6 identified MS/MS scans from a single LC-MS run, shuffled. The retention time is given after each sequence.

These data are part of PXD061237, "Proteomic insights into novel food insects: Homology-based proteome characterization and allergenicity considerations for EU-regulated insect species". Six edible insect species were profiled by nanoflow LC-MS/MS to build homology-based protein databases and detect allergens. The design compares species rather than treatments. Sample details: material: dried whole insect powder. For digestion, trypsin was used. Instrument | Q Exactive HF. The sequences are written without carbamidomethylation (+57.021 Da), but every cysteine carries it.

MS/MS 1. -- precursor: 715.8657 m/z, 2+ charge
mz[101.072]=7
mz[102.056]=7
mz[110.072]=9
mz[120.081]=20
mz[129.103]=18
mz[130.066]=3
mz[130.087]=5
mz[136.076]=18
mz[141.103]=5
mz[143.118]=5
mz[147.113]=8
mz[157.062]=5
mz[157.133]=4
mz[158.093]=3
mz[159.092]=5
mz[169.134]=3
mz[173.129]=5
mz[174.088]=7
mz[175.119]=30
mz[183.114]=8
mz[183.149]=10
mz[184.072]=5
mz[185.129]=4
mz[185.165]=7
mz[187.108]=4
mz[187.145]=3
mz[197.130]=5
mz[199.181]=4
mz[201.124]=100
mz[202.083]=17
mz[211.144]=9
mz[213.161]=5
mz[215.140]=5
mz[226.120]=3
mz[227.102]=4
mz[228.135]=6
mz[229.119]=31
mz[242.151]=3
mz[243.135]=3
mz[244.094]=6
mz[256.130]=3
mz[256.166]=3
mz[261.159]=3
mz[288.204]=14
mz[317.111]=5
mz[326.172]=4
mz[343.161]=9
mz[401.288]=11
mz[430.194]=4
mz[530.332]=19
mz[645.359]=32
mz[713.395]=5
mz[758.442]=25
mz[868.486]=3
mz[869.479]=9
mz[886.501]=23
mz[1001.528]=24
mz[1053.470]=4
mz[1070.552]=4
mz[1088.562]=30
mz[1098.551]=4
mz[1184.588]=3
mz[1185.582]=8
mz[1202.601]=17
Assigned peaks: 175.119 y1; 288.204 y2; 401.288 y3; 530.332 y4; 645.359 y5; 758.442 y6; 886.501 y7; 1001.528 y8; 1088.562 y9; 1202.601 y10; 229.119 b2; 343.161 b3; 430.194 b4; 158.093 y1-NH3; 868.486 y7-H2O; 869.479 y7-NH3; 1070.552 y9-H2O; 1184.588 y10-H2O; 1185.582 y10-NH3; 201.124 a2; 174.088 int NS-CO; 184.072 int NS-H2O; 202.083 int NS; 215.140 int EI-CO; 228.135 int LN; 242.151 int QL; 243.135 int EI; 244.094 int DQ; 317.111 int NSD; 101.072 Imm-Q; 102.056 Imm-E
Candidate sequences:
* DLNSDQLDEILR	confident
tR = 43.5 min

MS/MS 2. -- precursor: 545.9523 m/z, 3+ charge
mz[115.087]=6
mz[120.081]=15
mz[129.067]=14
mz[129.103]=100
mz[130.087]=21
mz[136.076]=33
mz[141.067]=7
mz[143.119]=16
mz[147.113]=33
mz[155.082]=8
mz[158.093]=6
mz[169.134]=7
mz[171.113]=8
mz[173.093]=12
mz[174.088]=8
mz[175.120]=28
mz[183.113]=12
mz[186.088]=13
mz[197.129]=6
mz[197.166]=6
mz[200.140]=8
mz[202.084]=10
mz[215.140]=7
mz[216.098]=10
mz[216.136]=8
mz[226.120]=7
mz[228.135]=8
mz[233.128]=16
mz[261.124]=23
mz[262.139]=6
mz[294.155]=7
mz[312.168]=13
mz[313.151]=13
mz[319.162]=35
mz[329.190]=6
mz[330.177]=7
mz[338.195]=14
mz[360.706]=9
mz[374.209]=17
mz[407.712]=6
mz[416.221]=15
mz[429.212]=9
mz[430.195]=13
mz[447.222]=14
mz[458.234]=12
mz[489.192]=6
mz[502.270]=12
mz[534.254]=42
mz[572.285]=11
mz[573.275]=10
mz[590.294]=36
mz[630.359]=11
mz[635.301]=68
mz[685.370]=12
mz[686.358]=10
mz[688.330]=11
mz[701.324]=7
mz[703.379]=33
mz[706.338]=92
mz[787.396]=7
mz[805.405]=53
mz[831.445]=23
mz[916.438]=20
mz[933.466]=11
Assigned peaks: 147.113 y1; 262.139 y2; 319.162 y3; 447.222 y4; 534.254 y5; 635.301 y6; 706.338 y7; 805.405 y8; 933.466 y9; 202.084 b2; 330.177 b3; 590.294 b5; 703.379 b6; 831.445 b7; 416.221 b7++; 129.103 y1-H2O; 130.087 y1-NH3; 429.212 y4-H2O; 430.195 y4-NH3; 688.330 y7-H2O; 787.396 y8-H2O; 916.438 y9-NH3; 458.234 y9-H2O++; 312.168 b3-H2O; 313.151 b3-NH3; 572.285 b5-H2O; 685.370 b6-H2O; 686.358 b6-NH3; 407.712 b7-NH3++; 174.088 a2; 143.119 int VA-CO; 155.082 int AT-H2O; 158.093 int QG-CO; 171.113 int VA; 173.093 int AT; 186.088 int QG; 200.140 int QV-CO; 216.098 int SQ; 216.136 int SK; 228.135 int QV; 233.128 int PY-CO; 261.124 int PY; 374.209 int PYI; 502.270 int PYIQ; 136.076 Imm-Y
Candidate sequences:
* NSKPYIQVATSQGDK	confident
tR = 18.9 min

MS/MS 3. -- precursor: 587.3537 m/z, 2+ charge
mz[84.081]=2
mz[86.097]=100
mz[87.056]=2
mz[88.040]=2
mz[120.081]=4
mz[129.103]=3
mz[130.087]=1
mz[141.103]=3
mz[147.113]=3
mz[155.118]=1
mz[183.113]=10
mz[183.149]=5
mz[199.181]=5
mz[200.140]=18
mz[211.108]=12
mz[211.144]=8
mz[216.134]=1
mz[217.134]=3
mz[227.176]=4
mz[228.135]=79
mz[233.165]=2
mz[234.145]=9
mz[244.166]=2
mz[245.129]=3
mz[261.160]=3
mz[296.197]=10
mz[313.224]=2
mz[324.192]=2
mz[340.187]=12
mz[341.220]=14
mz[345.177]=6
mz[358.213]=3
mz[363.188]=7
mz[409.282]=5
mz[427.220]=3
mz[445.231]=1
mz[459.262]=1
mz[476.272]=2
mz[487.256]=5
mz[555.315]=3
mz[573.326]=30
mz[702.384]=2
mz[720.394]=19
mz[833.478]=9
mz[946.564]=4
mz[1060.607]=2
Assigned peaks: 147.113 y1; 234.145 y2; 363.188 y3; 476.272 y4; 573.326 y5; 720.394 y6; 833.478 y7; 946.564 y8; 1060.607 y9; 228.135 b2; 341.220 b3; 129.103 y1-H2O; 130.087 y1-NH3; 216.134 y2-H2O; 345.177 y3-H2O; 555.315 y5-H2O; 702.384 y6-H2O; 211.108 b2-NH3; 324.192 b3-NH3; 200.140 a2; 313.224 a3; 183.149 int PL-CO; 199.181 int II-CO; 211.144 int PL; 217.134 int FP-CO; 227.176 int II; 233.165 int IF-CO; 245.129 int FP; 261.160 int IF; 340.187 int PLE; 358.213 int IFP; 427.220 int PLES; 487.256 int FPLE; 84.081 Imm-K-NH3; 86.097 Imm-L/I; 87.056 Imm-N; 120.081 Imm-F
Candidate sequences:
* INIIFPLESK	confident
tR = 45.3 min

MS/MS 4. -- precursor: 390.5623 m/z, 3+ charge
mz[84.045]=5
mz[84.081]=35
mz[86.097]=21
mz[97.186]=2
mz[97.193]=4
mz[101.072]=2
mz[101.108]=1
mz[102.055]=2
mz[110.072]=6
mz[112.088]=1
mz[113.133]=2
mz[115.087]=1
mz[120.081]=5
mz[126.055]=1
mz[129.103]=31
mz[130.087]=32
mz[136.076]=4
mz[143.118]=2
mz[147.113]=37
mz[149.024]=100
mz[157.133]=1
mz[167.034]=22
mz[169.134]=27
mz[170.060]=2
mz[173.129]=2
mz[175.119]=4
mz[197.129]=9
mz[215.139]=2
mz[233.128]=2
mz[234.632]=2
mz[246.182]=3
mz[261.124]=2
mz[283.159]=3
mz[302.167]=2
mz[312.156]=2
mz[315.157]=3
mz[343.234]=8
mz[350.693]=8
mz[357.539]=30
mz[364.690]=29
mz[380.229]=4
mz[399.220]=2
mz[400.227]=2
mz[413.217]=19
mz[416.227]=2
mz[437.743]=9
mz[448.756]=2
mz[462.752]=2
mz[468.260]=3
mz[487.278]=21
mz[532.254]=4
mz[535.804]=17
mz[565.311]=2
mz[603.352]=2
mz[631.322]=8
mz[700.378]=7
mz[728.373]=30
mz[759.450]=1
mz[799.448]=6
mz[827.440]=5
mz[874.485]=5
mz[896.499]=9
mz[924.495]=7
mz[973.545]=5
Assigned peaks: 147.113 y1; 246.182 y2; 343.234 y3; 603.352 y5; 759.450 y6; 380.229 y6++; 874.485 y7; 437.743 y7++; 973.545 y8; 487.278 y8++; 535.804 y9++; 357.539 y9+++; 197.129 b2; 827.440 b7; 924.495 b8; 462.752 b8++; 129.103 y1-H2O; 130.087 y1-NH3; 169.134 a2; 799.448 a7; 896.499 a8; 312.156 int PVD; 468.260 int PVDR; 532.254 int DRPY; 565.311 int PVDRP; 728.373 int PVDRPY; 84.081 Imm-K-NH3; 101.108 Imm-K; 112.088 Imm-R-NH3; 136.076 Imm-Y
Candidate sequences:
* VPVDRPYPVK	confident
tR = 19.3 min

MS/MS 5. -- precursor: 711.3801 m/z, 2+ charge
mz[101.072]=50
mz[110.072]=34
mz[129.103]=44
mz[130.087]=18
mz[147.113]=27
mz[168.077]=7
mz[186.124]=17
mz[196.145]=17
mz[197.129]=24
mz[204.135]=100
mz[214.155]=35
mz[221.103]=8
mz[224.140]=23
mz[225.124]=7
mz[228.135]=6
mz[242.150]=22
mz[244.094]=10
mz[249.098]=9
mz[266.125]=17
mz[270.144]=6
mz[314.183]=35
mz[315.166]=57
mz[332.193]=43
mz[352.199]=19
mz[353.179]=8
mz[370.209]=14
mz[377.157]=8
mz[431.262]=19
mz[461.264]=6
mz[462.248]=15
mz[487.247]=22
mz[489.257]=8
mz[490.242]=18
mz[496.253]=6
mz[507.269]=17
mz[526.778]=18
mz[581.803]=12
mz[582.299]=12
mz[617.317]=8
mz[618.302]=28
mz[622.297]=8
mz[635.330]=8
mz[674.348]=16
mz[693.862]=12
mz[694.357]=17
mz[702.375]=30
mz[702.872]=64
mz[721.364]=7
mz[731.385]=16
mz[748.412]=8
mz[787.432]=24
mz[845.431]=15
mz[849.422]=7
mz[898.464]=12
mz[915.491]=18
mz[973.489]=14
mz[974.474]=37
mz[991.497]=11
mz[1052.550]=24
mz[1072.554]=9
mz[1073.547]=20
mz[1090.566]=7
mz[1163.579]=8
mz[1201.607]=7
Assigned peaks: 147.113 y1; 204.135 y2; 332.193 y3; 431.262 y4; 674.348 y6; 787.432 y7; 915.491 y8; 1052.550 y9; 526.778 y9++; 242.150 b2; 370.209 b3; 507.269 b4; 635.330 b5; 748.412 b6; 991.497 b8; 496.253 b8++; 1090.566 b9; 129.103 y1-H2O; 130.087 y1-NH3; 186.124 y2-H2O; 314.183 y3-H2O; 315.166 y3-NH3; 898.464 y8-NH3; 1163.579 y10-NH3; 581.803 y10-H2O++; 582.299 y10-NH3++; 224.140 b2-H2O; 225.124 b2-NH3; 352.199 b3-H2O; 353.179 b3-NH3; 489.257 b4-H2O; 490.242 b4-NH3; 617.317 b5-H2O; 618.302 b5-NH3; 731.385 b6-NH3; 845.431 b7-NH3; 973.489 b8-H2O; 974.474 b8-NH3; 487.247 b8-H2O++; 1072.554 b9-H2O; 1073.547 b9-NH3; 1201.607 b10-NH3; 101.072 a1; 214.155 a2; 702.375 p-H2O++; 702.872 p-NH3++; 228.135 int LN; 244.094 int NE; 266.125 int QH; 110.072 Imm-H
Candidate sequences:
* QLQHQLNEVQGK	confident
tR = 16.3 min

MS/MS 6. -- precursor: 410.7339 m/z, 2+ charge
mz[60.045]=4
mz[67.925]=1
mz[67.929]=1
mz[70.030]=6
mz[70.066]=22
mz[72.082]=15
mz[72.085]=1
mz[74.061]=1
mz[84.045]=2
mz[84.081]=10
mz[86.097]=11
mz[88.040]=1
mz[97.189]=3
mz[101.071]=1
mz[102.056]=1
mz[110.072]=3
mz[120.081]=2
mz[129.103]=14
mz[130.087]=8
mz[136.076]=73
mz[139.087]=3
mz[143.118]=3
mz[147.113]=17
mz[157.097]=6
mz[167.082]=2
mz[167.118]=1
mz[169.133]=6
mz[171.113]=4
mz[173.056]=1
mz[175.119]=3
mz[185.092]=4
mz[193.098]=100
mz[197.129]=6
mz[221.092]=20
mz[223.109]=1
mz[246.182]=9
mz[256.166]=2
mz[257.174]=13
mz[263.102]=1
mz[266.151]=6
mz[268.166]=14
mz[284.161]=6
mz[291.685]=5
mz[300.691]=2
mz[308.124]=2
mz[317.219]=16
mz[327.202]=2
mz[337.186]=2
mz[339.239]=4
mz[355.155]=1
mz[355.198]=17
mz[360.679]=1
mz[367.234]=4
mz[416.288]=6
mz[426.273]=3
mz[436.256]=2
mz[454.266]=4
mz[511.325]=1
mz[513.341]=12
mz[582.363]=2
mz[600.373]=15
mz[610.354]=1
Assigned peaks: 147.113 y1; 246.182 y2; 317.219 y3; 416.288 y4; 513.341 y5; 257.174 y5++; 600.373 y6; 300.691 y6++; 221.092 b2; 308.124 b3; 129.103 y1-H2O; 130.087 y1-NH3; 582.363 y6-H2O; 291.685 y6-H2O++; 193.098 a2; 143.118 int VA-CO; 157.097 int SP-CO; 167.082 int SP-H2O; 169.133 int PV-CO; 171.113 int VA; 185.092 int SP; 197.129 int PV; 266.151 int SPV-H2O; 268.166 int PVA; 284.161 int SPV; 355.198 int SPVA; 367.234 int PVAV; 60.045 Imm-S; 70.066 Imm-P; 72.082 Imm-V; 84.081 Imm-K-NH3; 136.076 Imm-Y
Candidate sequences:
* GYSPVAVK	confident
tR = 19.6 min